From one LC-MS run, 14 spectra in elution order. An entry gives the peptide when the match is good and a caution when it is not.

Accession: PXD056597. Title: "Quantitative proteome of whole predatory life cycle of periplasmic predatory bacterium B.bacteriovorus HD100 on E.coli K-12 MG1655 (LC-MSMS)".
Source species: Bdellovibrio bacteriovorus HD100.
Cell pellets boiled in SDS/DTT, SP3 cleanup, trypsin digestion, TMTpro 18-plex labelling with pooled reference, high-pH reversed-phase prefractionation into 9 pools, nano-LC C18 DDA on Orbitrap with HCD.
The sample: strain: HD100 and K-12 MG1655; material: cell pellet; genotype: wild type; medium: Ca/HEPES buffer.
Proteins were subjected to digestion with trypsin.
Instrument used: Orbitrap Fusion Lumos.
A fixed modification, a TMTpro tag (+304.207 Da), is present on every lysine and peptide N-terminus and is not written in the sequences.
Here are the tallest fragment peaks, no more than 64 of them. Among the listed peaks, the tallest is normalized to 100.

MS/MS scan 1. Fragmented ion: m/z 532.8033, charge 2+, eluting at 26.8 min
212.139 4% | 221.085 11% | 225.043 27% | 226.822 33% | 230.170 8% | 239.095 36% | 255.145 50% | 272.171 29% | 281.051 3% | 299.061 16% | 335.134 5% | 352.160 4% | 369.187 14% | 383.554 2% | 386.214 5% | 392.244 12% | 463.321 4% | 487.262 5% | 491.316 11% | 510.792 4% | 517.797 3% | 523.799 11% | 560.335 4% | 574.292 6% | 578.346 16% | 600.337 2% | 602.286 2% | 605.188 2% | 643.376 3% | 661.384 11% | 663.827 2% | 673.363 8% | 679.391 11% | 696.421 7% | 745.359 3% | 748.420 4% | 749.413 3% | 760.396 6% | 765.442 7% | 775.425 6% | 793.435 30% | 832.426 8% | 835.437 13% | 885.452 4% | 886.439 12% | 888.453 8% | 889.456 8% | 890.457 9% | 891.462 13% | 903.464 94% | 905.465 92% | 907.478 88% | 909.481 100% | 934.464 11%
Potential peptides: {"SVSTNPR": 0.99}
Labelled peaks: 255.15 -> y2-17, 272.17 -> y2, 369.19 -> y3-17, 386.21 -> y3, 392.24 -> b1, 463.32 -> a2, 487.26 -> y4, 491.32 -> b2, 523.80 -> p-18(2+), 560.34 -> b3-18, 574.29 -> y5, 578.35 -> b3, 661.38 -> b4-18, 673.36 -> y6, 679.39 -> b4, 765.44 -> a5, 775.43 -> b5-18, 793.44 -> b5

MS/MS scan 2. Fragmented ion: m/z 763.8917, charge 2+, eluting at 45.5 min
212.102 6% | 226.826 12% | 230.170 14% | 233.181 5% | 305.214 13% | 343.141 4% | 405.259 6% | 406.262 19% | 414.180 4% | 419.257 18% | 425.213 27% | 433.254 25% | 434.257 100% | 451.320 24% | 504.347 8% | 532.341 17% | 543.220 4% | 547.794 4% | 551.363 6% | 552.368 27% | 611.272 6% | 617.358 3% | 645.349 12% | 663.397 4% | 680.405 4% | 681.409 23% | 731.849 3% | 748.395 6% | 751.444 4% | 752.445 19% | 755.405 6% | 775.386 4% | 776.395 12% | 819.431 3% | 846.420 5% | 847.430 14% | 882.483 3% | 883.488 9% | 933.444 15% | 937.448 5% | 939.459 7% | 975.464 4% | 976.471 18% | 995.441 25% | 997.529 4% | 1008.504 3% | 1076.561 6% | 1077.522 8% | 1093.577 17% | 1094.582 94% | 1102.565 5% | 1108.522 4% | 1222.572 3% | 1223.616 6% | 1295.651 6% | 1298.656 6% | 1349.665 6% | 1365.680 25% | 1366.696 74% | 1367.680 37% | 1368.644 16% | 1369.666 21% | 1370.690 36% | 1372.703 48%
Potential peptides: {"NIPSAEADSYR": 0.90}
Labelled peaks: 305.21 -> tag ion, 419.26 -> b1, 425.21 -> y3, 504.35 -> a2, 532.34 -> b2, 611.27 -> y5, 995.44 -> y9, 1102.57 -> b8, 1108.52 -> y10
Another precursor seems to contribute: EPNMAETK [z=2] - 451.32 -> y1, 552.37 -> y2, 645.35 -> b3, 681.41 -> y3, 752.45 -> y4, 776.40 -> b4, 847.43 -> b5, 883.49 -> y5, 976.47 -> b6, 997.53 -> y6, 1077.52 -> b7, 1094.58 -> y7

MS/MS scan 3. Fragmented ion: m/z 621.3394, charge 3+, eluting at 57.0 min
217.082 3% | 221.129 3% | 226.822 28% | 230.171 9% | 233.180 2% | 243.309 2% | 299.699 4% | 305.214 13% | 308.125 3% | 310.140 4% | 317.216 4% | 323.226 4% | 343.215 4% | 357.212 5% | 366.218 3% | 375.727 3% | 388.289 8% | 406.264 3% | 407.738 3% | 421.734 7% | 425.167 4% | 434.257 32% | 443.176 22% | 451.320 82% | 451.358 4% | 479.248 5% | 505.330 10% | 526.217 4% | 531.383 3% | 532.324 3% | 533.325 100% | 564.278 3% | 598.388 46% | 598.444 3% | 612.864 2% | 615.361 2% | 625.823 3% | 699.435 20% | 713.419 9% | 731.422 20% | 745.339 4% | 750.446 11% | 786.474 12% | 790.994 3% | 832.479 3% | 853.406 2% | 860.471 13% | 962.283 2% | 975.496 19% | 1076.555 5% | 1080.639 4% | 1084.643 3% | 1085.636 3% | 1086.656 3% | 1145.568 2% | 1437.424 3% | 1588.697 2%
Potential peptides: {"EVPTEDTSTFK": 0.99}
Labelled peaks: 217.08 -> int. DT, 299.70 -> y2(2+), 305.21 -> tag ion, 406.26 -> a1, 434.26 -> b1, 443.18 -> int. PTED, 451.32 -> y1, 505.33 -> a2, 533.33 -> b2, 598.39 -> y2, 699.44 -> y3, 713.42 -> b4-18, 731.42 -> b4, 786.47 -> y4, 832.48 -> a5, 860.47 -> b5, 975.50 -> b6, 1145.57 -> b8-18

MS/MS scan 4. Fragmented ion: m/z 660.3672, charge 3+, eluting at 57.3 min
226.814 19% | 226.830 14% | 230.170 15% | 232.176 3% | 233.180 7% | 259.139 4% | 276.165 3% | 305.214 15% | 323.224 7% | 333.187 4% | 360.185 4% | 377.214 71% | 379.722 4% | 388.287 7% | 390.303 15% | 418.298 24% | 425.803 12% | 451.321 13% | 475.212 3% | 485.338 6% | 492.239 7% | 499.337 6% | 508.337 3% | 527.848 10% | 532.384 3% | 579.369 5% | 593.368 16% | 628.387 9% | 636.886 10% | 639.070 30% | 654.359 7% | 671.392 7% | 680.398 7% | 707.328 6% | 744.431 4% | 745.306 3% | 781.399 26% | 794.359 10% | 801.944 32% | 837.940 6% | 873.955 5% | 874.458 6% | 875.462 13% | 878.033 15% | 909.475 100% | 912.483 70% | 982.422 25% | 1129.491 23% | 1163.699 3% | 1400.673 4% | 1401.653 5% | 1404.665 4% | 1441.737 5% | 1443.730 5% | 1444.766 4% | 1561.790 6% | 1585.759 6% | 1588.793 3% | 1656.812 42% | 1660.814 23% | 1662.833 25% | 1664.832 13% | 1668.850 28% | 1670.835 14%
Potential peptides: {"IKFGMSSQDTTR": 0.99}
Labelled peaks: 259.14 -> y2-17, 276.17 -> y2, 305.21 -> tag ion, 360.19 -> y3-17, 377.21 -> y3, 390.30 -> a1, 418.30 -> b1, 425.80 -> b2(2+), 475.21 -> y4-17, 492.24 -> y4, 499.34 -> b3(2+), 527.85 -> b4(2+), 593.37 -> b5(2+), 636.89 -> b6(2+), 654.36 -> p-18(3+), 671.39 -> b7-18(2+), 680.40 -> b7(2+), 707.33 -> y6, 744.43 -> b8(2+), 781.40 -> y11(2+), 794.36 -> y7, 801.94 -> b9(2+), 982.42 -> y9, 1129.49 -> y10, 1561.79 -> y11

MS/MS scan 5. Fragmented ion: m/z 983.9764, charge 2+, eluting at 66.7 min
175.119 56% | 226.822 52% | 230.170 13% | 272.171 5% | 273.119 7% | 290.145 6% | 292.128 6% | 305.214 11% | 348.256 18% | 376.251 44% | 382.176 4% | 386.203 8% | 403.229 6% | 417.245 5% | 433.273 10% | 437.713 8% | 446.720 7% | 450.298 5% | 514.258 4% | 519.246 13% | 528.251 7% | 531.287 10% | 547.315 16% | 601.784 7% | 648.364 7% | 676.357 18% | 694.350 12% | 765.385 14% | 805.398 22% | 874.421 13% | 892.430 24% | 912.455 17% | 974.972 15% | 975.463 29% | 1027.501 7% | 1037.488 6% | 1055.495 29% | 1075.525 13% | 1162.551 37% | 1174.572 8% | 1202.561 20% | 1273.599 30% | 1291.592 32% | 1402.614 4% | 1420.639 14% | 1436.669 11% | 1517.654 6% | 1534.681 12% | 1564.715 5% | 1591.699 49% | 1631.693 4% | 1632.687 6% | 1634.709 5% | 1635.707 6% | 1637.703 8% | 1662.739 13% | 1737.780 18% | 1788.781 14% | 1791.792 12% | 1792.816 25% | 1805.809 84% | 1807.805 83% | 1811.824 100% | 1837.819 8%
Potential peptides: {"AGNEESYFAYQLDR": 0.99}
Labelled peaks: 175.12 -> y1, 273.12 -> y2-17, 290.15 -> y2, 292.13 -> int. YQ, 305.21 -> tag ion, 348.26 -> a1, 376.25 -> b1, 382.18 -> int. YFA, 386.20 -> y3-17, 403.23 -> y3, 433.27 -> b2, 514.26 -> y4-17, 531.29 -> y4, 547.32 -> b3, 648.36 -> a4, 676.36 -> b4, 694.35 -> y5, 765.39 -> y6, 805.40 -> b5, 874.42 -> b6-18, 892.43 -> b6, 912.46 -> y7, 974.97 -> p-18(2+), 975.46 -> p-17(2+), 1027.50 -> a7, 1037.49 -> b7-18, 1055.50 -> b7, 1075.53 -> y8, 1162.55 -> y9, 1174.57 -> a8, 1202.56 -> b8, 1273.60 -> b9, 1291.59 -> y10, 1402.61 -> y11-18, 1420.64 -> y11, 1436.67 -> b10, 1517.65 -> y12-17, 1534.68 -> y12, 1564.72 -> b11, 1591.70 -> y13, 1792.82 -> b13

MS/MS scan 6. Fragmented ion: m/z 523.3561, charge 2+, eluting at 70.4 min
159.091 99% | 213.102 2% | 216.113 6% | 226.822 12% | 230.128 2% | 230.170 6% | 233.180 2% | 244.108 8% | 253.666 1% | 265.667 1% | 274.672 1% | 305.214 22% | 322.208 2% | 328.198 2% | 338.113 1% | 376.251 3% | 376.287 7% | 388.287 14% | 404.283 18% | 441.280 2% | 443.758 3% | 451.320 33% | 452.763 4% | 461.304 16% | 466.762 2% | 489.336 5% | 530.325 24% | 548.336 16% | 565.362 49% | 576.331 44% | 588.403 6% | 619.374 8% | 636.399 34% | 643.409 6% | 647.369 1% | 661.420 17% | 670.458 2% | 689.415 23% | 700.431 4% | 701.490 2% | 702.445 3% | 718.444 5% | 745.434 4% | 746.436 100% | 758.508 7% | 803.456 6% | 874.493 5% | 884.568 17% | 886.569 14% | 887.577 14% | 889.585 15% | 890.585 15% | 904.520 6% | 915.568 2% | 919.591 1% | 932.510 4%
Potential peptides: {"ALVLGIR": 0.60, "ALVLGLR": 0.30}
Labelled peaks (first sequence): 305.21 -> tag ion, 328.20 -> y3-17, 376.25 -> b1, 441.28 -> y4-17, 489.34 -> b2, 588.40 -> b3, 670.46 -> y6, 701.49 -> b4, 758.51 -> b5

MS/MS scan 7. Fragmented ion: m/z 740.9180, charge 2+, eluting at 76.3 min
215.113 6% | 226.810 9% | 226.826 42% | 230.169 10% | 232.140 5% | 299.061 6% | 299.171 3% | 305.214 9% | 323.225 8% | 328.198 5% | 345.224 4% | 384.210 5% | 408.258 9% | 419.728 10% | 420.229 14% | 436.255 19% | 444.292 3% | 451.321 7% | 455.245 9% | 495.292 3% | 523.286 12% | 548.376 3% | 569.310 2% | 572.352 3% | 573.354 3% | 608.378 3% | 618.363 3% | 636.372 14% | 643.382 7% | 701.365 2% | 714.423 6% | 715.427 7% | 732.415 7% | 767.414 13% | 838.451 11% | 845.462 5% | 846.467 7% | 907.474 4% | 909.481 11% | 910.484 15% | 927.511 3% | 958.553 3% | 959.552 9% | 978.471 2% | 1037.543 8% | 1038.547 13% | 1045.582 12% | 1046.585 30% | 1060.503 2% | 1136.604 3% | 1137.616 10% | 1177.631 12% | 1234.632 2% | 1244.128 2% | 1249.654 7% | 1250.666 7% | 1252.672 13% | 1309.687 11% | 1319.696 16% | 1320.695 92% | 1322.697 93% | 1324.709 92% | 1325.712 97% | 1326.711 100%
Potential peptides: {"MSLMAAQVIGR": 0.99}
Labelled peaks: 215.11 -> y2-17, 232.14 -> y2, 305.21 -> tag ion, 328.20 -> y3-17, 345.22 -> y3, 408.26 -> a1, 436.26 -> b1, 444.29 -> y4, 495.29 -> a2, 523.29 -> b2, 572.35 -> y5, 608.38 -> a3, 618.36 -> b3-18, 636.37 -> b3, 643.38 -> y6, 714.42 -> y7, 732.42 -> p-17(2+), 767.41 -> b4, 838.45 -> b5, 845.46 -> y8, 909.48 -> b6, 958.55 -> y9, 1037.54 -> b7, 1045.58 -> y10, 1136.60 -> b8

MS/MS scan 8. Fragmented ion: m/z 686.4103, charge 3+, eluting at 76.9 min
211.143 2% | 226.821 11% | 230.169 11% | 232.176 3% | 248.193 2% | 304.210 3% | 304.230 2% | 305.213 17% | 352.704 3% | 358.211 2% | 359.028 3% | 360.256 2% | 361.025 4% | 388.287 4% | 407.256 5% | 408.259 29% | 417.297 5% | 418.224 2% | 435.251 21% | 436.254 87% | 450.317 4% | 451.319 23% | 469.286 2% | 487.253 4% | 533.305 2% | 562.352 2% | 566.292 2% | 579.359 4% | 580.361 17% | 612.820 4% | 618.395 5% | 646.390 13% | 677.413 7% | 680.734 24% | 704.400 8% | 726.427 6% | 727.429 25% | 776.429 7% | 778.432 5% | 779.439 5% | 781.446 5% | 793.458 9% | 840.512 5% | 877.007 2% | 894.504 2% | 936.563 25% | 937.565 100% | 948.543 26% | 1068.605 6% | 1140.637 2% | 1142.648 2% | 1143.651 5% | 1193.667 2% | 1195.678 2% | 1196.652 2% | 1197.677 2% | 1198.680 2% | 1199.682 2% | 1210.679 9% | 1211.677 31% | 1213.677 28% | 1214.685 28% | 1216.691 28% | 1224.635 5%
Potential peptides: {"RQDMIFEILKR": 0.90}
Labelled peaks: 304.21 -> y2(2+), 305.21 -> tag ion, 352.70 -> b3(2+), 417.30 -> y4(2+), 418.22 -> b4(2+), 612.82 -> b7(2+), 677.41 -> y8(2+), 680.73 -> p-17(3+), 704.40 -> b3, 1224.64 -> b7

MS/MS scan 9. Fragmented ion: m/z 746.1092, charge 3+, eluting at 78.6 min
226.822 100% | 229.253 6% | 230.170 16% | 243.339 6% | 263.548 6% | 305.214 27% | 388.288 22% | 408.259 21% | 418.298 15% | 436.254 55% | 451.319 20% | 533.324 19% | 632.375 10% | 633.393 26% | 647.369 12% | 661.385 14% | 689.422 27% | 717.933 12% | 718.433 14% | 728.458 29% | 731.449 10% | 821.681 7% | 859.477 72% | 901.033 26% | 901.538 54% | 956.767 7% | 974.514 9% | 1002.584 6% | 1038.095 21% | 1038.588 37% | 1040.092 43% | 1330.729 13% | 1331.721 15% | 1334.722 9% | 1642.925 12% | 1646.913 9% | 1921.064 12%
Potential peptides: {"MPVVVKDGPGFLVNR": 0.90}
Labelled peaks: 305.21 -> tag ion, 408.26 -> a1, 436.25 -> b1, 632.38 -> b3, 689.42 -> b7(2+), 717.93 -> b8(2+), 718.43 -> b8(2+) iso1, 731.45 -> b4, 859.48 -> y8, 901.03 -> y14(2+), 901.54 -> y14(2+) iso1

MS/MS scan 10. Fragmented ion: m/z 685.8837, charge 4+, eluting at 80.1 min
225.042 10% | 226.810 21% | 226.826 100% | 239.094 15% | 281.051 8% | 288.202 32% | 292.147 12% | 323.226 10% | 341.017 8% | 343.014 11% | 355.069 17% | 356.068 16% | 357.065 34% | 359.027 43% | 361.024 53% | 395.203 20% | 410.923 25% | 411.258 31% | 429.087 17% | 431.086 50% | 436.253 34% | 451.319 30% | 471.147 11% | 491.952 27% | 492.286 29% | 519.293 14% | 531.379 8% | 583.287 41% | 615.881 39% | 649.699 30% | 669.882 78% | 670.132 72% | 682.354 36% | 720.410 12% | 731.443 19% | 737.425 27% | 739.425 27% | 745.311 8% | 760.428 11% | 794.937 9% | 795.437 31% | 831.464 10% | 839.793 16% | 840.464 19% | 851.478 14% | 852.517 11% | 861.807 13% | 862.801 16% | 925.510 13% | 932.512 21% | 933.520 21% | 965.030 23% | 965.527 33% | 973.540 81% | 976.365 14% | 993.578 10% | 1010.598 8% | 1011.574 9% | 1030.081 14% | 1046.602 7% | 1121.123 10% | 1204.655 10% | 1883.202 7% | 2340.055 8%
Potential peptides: {"MM(ox)VLPFLDAGDKRPQELR": 0.95}
Labelled peaks: 288.20 -> y2, 410.92 -> y7(3+), 411.26 -> y7(3+) iso1, 436.25 -> b1, 491.95 -> y10(3+), 492.29 -> y10(3+) iso1, 519.29 -> b2-64, 583.29 -> b2, 615.88 -> y7(2+), 669.88 -> p-64(4+), 670.13 -> p-64(4+) iso1, 682.35 -> b3, 731.44 -> b4-64, 737.43 -> y10(2+), 794.94 -> y11(2+), 795.44 -> b4, 851.48 -> y12(2+), 965.03 -> y14-17(2+), 965.53 -> y14-17(2+) iso1, 973.54 -> y14(2+), 1030.08 -> y15(2+)

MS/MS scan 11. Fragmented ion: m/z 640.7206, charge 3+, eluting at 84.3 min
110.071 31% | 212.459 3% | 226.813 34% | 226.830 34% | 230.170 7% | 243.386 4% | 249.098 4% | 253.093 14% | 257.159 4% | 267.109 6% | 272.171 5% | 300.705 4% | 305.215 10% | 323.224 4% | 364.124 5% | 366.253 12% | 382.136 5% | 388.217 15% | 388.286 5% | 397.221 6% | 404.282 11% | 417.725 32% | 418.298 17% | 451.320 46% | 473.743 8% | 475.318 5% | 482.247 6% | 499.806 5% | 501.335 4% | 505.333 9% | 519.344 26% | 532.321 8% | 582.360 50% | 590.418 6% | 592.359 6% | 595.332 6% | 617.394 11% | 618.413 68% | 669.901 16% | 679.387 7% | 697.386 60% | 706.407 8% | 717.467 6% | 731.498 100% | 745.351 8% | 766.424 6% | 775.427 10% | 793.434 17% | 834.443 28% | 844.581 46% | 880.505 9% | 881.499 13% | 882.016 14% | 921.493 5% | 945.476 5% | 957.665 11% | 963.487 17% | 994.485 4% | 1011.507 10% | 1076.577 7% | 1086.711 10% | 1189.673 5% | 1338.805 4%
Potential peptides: {"LTVLLIEHDMK": 0.99}
Labelled peaks: 110.07 -> imm. H, 249.10 -> int. EH-18, 253.09 -> int. HD, 267.11 -> int. EH, 305.22 -> tag ion, 364.12 -> int. EHD-18, 382.14 -> int. EHD, 417.73 -> y4(2+), 418.30 -> b1, 451.32 -> y1, 482.25 -> y5(2+), 501.34 -> b2-18, 519.34 -> b2, 582.36 -> y2, 590.42 -> a3, 595.33 -> y7(2+), 618.41 -> b3, 669.90 -> b9(2+), 697.39 -> y3, 731.50 -> b4, 834.44 -> y4, 844.58 -> b5, 945.48 -> y5-18, 957.67 -> b6, 963.49 -> y5, 1076.58 -> y6, 1086.71 -> b7, 1338.81 -> b9

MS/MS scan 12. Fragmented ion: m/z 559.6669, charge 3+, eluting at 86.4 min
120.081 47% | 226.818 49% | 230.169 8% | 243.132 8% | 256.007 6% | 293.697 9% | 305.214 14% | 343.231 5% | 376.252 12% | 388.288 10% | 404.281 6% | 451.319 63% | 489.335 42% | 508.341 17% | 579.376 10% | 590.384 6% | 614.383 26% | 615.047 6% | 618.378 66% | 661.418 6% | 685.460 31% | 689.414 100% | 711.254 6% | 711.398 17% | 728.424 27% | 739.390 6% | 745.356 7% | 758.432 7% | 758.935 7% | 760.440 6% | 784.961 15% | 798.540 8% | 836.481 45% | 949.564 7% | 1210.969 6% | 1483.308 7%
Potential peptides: {"ALEAFLNYK": 0.99}
Labelled peaks: 120.08 -> imm. F, 243.13 -> int. LE, 305.21 -> tag ion, 376.25 -> b1, 451.32 -> y1, 489.34 -> b2, 590.38 -> a3, 614.38 -> y2, 618.38 -> b3, 661.42 -> a4, 689.41 -> b4, 711.40 -> y3-17, 728.42 -> y3, 836.48 -> b5, 949.56 -> b6

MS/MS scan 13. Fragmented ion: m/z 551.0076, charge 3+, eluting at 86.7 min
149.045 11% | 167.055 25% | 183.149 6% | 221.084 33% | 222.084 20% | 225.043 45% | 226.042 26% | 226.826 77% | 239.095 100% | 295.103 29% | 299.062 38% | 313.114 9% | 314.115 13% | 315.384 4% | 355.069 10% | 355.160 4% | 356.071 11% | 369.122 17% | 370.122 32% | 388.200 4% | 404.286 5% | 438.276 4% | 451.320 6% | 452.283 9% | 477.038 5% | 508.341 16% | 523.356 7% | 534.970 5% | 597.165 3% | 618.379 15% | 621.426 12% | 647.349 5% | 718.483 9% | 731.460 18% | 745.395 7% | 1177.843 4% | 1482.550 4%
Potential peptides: {"VVDLMAPLGK": 0.90}
Labelled peaks: 404.29 -> b1, 451.32 -> y1, 508.34 -> y2, 618.38 -> b3, 621.43 -> y3, 718.48 -> y4, 731.46 -> b4

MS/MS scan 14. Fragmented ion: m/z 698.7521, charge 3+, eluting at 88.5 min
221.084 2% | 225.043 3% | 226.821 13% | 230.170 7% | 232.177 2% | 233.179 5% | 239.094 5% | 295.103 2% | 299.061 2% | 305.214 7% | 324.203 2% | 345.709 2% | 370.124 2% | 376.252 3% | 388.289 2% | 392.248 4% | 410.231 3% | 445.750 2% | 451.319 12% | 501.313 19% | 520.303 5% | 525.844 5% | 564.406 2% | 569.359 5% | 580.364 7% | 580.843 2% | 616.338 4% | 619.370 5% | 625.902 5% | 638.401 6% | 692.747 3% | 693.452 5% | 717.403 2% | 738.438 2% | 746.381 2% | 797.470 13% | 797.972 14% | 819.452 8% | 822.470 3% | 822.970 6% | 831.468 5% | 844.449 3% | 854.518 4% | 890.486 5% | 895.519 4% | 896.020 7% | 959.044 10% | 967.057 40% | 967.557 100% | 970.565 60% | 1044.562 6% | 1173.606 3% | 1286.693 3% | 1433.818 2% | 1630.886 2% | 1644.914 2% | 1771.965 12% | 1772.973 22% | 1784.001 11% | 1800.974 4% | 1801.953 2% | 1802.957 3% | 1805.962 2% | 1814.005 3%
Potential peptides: {"SQVAEALREILEK": 0.90}
Labelled peaks: 305.21 -> tag ion, 392.25 -> b1, 451.32 -> y1, 520.30 -> b2, 580.36 -> y2, 619.37 -> b3, 638.40 -> y8(2+), 692.75 -> p-18(3+), 693.45 -> y3, 738.44 -> y10(2+), 819.45 -> b5, 822.47 -> b12(2+), 890.49 -> b6